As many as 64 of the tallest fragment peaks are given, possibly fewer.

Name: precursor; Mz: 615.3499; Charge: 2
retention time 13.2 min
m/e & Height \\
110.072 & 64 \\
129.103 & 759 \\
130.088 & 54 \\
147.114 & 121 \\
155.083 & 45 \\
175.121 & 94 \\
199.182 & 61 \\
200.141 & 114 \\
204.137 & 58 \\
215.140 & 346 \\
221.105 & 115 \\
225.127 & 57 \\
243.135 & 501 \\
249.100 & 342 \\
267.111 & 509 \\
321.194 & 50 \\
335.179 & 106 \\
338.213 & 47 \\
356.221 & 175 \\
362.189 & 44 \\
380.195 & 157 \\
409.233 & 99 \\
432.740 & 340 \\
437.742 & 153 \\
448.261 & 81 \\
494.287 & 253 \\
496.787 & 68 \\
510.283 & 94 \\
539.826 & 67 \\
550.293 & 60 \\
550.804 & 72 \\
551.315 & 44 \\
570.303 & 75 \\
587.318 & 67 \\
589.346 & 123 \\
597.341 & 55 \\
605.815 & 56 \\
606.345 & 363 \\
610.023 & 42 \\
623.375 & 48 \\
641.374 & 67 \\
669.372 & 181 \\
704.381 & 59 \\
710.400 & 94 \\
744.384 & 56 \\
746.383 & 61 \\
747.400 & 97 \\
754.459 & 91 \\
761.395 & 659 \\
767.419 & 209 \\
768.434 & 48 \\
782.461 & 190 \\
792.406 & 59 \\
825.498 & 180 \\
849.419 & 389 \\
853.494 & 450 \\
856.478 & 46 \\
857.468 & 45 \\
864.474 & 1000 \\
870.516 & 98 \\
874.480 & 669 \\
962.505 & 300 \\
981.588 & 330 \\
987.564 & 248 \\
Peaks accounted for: 147.11 [y1], 204.14 [y2], 589.35 [y5], 761.40 [y7], 874.48 [y8], 437.74 [y8++], 987.56 [y9], 494.29 [y9++], 243.14 [b2], 356.22 [b3], 129.10 [y1-H2O], 130.09 [y1-NH3], 225.13 [b2-H2O], 338.21 [b3-H2O], 215.14 [a2], 606.35 [prec-H2O++]
Best hit: ELILGDRQTGK (confidence 0.50); ELIIGDRQTGK (confidence 0.50)
The sequence fits with Ile and with Leu.
Looks chimeric with: EHIGGGTELGMK [z=2] - 267.11 [b2], 335.18 [y3], 380.20 [b3], 448.26 [y4], 849.42 [y9], 962.51 [y10]

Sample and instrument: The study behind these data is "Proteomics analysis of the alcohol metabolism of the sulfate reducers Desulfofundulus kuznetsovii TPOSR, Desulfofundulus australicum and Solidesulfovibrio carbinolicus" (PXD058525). The sample: material: cells; genotype: wild type; treatment: electron donor: ethanol; dose: 20 mM; medium: sulfate basal medium with cobalt and vitamin B12; time: mid-exponential phase. Protease for the digest: trypsin. Fragmentation was carried out by HCD, with Orbitrap Exploris 480 as the instrument.